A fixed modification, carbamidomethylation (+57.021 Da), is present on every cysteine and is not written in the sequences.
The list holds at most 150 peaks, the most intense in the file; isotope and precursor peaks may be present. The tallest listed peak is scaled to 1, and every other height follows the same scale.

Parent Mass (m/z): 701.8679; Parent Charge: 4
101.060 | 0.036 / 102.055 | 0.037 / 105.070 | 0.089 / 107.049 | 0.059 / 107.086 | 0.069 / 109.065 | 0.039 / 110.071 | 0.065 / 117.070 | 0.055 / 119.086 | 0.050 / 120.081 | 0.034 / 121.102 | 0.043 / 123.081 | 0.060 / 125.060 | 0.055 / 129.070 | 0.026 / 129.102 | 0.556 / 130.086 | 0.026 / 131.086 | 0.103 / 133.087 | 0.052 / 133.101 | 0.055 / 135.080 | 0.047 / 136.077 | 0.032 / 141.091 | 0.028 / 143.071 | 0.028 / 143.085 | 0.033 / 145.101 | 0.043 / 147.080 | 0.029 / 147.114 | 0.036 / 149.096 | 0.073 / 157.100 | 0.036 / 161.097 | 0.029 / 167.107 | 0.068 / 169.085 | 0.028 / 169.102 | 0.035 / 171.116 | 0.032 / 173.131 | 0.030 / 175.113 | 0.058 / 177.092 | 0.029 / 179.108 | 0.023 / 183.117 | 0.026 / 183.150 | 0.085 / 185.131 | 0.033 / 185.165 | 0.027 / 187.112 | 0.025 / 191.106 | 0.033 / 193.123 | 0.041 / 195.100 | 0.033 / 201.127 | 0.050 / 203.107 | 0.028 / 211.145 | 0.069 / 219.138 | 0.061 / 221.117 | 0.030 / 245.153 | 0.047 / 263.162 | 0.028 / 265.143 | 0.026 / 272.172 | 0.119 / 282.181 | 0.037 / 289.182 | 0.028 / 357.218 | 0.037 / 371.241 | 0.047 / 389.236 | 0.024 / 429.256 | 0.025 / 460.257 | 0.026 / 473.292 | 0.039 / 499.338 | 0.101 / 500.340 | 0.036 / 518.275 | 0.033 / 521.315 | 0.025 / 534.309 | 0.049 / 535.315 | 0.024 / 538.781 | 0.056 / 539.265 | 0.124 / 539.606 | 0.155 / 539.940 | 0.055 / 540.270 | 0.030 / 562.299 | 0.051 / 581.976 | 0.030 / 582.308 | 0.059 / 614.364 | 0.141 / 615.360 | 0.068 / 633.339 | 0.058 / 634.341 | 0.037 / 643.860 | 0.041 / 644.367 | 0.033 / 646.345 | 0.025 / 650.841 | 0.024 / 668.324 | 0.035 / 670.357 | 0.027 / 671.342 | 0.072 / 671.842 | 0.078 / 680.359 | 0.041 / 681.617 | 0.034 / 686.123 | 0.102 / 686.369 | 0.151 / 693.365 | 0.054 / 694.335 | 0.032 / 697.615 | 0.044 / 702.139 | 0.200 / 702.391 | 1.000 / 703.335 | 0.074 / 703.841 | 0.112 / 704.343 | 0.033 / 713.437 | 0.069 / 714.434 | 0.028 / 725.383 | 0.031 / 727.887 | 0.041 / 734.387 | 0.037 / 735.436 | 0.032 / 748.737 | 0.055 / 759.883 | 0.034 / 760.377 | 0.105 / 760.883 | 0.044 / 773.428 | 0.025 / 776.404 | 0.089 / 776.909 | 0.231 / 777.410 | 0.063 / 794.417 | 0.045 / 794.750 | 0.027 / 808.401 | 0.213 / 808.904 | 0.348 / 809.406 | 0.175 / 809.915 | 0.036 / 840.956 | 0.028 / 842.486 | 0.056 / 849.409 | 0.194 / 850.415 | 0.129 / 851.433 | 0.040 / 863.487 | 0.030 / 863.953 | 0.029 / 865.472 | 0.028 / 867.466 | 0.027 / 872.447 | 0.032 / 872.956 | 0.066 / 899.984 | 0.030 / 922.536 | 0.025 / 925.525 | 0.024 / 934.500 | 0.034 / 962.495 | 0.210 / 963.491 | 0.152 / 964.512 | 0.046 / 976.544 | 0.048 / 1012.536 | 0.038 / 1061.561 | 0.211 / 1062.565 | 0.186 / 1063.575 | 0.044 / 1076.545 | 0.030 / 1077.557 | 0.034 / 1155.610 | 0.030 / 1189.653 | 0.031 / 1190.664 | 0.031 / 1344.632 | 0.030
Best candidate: (-17.03)-QILSHATDLVKPLAEESM(+15.99)EVDKVPR (99%)
Molecular formula: C122H202N32O41S; Monoisotopic mass: 2803.4426 Da; Error: -0.0 ppm; Explained intensity: 37%; Backbone bonds with an ion: 15 of 24; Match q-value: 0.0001; Source protein: Mitochondrial import inner membrane translocase subunit TIM54 (TIM54, P47045); Location: 61-85; Precursor neutral mass: 2803.442 Da; Order taken from the database: Q1-H5, L13-E16, S17-M18, P24-R25
Peak labels:
102.055 → E immonium
110.071 → H immonium
272.172 → y2
282.181 → int PLA
357.218 → y6^2+
371.241 → y3
499.338 → y4
500.340 → y4 M+1
538.781 → y9^2+
539.265 → y14^3+
540.270 → int PLAEE
562.299 → b5
581.976 → y15^3+
582.308 → y15^3+ M+1
614.364 → y5
633.339 → b6
634.341 → b6 M+1
643.860 → b12^2+
644.367 → b12^2+ M+1
694.335 → y12-H2O^2+
697.615 → precursor-NH3^4+
713.437 → y6
714.434 → y6 M+1
734.387 → b7
759.883 → y13^2+
776.404 → y14-CH4SO^2+
808.401 → y14^2+
808.904 → y14^2+ M+1
809.406 → y14^2+ M+2
809.915 → y14^2+ M+3
842.486 → y7
849.409 → b8
850.415 → b8 M+1
863.953 → y15-NH3^2+
872.447 → y15^2+
872.956 → y15^2+ M+1
899.984 → b17-NH3^2+
934.500 → a9
962.495 → b9
963.491 → b9 M+1
1061.561 → b10
1062.565 → b10 M+1
1063.575 → b10 M+2
1076.545 → y9
1077.557 → y19-H2O^2+
1189.653 → b11
1190.664 → b11 M+1

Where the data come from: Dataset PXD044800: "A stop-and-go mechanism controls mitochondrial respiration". Source organism: Saccharomyces cerevisiae. Protein cleavage by trypsin. Instrument = Orbitrap Exploris 480.